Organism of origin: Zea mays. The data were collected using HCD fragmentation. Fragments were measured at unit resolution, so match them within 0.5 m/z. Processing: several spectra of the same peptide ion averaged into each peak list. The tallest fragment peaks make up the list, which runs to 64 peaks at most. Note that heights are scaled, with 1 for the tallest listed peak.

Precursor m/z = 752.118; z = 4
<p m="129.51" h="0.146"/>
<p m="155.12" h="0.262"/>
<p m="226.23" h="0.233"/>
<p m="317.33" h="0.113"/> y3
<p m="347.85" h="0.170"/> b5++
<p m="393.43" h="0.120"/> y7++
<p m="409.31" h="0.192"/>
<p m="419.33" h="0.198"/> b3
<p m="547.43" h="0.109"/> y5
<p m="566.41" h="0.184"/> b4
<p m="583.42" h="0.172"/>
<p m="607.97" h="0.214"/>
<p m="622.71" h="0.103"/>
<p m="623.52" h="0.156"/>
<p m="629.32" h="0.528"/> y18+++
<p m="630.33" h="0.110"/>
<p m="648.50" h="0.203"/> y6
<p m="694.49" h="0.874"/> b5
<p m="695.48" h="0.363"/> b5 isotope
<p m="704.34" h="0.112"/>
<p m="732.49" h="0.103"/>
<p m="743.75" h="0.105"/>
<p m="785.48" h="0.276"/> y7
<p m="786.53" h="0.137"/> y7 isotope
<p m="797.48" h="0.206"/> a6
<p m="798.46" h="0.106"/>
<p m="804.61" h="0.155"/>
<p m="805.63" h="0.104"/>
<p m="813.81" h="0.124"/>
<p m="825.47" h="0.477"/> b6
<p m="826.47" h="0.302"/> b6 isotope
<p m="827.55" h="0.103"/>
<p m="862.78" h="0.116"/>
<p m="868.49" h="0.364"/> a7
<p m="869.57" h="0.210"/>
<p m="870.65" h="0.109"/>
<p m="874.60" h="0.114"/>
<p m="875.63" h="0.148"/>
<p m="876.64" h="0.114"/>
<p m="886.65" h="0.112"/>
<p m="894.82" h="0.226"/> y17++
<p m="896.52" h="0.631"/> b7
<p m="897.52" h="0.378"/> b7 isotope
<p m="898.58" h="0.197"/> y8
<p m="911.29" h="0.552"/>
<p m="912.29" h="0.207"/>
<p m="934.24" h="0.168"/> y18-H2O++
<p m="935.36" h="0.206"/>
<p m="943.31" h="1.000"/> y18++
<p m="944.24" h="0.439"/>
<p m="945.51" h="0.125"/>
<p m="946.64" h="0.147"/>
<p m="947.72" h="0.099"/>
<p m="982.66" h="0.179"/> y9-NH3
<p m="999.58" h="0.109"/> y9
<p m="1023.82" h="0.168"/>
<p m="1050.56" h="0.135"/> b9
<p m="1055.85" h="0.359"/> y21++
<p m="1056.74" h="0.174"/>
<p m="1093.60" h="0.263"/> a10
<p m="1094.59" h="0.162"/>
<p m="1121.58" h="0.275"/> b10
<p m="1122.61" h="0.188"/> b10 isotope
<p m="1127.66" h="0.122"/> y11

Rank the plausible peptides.
RFDFQMAPGAPPVDM[+15.9949]TTGATIHTTEGLK (confidence 99%)

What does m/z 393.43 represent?
m/z 393.43 is identified as y7++, representing the last 7 residues (HTTEGLK), charge 2+.